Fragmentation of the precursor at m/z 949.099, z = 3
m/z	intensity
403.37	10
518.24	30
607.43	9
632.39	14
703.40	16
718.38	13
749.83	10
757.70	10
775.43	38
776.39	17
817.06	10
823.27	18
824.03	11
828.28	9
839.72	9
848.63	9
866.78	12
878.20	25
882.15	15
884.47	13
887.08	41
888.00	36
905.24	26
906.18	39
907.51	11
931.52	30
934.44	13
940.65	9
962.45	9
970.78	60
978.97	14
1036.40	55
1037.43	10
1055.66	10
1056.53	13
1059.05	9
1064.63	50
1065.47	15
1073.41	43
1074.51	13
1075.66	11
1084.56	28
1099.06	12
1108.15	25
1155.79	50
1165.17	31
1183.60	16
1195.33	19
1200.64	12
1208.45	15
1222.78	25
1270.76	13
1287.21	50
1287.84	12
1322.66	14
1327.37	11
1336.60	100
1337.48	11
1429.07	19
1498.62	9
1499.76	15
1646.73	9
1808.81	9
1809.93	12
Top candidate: AILDGEMDDLPEQAFYMMGSIDEVR
Certainty: probable
Mods: none
Formula: C122H189N29O43S3
Share of listed intensity explained: 45%
Backbone bonds with an ion: 10 of 24
Assignments:
403.37	10	y3
518.24	30	y4
607.43	9	unassigned
632.39	14	unassigned
703.40	16	unassigned
718.38	13	y6
749.83	10	b14 2+
757.70	10	unassigned
775.43	38	y7
776.39	17	y7 isotope
817.06	10	unassigned
823.27	18	b15 2+
824.03	11	unassigned
828.28	9	unassigned
839.72	9	unassigned
848.63	9	unassigned
866.78	12	unassigned
878.20	25	unassigned
882.15	15	unassigned
884.47	13	unassigned
887.08	41	y15 2+
888.00	36	unassigned
905.24	26	b16 2+
906.18	39	y8
907.51	11	unassigned
931.52	30	unassigned
934.44	13	y16-H2O 2+
940.65	9	unassigned
962.45	9	unassigned
970.78	60	b17 2+
978.97	14	unassigned
1036.40	55	b18 2+
1037.43	10	unassigned
1055.66	10	unassigned
1056.53	13	unassigned
1059.05	9	unassigned
1064.63	50	b19 2+
1065.47	15	unassigned
1073.41	43	b10
1074.51	13	b10 isotope
1075.66	11	unassigned
1084.56	28	unassigned
1099.06	12	b20-H2O 2+
1108.15	25	b20 2+
1155.79	50	b21-H2O 2+
1165.17	31	unassigned
1183.60	16	unassigned
1195.33	19	unassigned
1200.64	12	y10
1208.45	15	unassigned
1222.78	25	unassigned
1270.76	13	unassigned
1287.21	50	unassigned
1287.84	12	unassigned
1322.66	14	unassigned
1327.37	11	unassigned
1336.60	100	unassigned
1337.48	11	unassigned
1429.07	19	unassigned
1498.62	9	b14
1499.76	15	unassigned
1646.73	9	unassigned
1808.81	9	b16
1809.93	12	b16 isotope

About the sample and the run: Species in the dataset: Bathymodiolus thermophilus and Bathymodiolus azoricus. Enzyme: trypsin. Low-resolution MS/MS; allow 0.5 m/z on fragment masses.